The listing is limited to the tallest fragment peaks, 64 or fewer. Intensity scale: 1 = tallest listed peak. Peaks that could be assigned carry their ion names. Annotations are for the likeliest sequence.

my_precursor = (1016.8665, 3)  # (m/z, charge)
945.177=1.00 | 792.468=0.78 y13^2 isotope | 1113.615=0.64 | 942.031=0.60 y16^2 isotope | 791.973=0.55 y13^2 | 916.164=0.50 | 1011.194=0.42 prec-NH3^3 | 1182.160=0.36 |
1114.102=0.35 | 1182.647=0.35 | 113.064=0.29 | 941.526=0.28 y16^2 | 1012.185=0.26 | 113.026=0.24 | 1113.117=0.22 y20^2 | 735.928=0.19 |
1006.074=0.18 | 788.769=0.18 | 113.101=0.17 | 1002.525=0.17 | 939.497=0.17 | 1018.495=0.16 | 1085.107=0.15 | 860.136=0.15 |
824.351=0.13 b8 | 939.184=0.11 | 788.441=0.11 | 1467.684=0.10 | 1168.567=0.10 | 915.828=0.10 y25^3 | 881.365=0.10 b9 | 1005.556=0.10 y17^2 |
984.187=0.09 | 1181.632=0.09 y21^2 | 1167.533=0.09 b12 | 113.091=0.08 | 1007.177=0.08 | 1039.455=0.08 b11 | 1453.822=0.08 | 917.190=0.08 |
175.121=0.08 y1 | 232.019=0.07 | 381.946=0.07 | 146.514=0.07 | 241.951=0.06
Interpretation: TDSPASQHGSAKPSDIPAALRLPVQYWR [fairly confident]
Modifications: none; Elemental formula: C135H210N40O41; Calculated monoisotopic mass: 3047.5577 Da; Share of listed intensity explained: 35%; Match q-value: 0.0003; Residues whose order the peaks leave open: T1-S3, P4-Q7, S10-A11, P13-D15, I16-W27

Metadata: Conditions of this sample: material: cells; genotype: wild type; treatment: electron donor: ethanol; dose: 20 mM; medium: sulfate basal medium with cobalt and vitamin B12; time: mid-exponential phase. enzyme=trypsin. Note that the data were acquired on Orbitrap Exploris 480 with HCD fragmentation.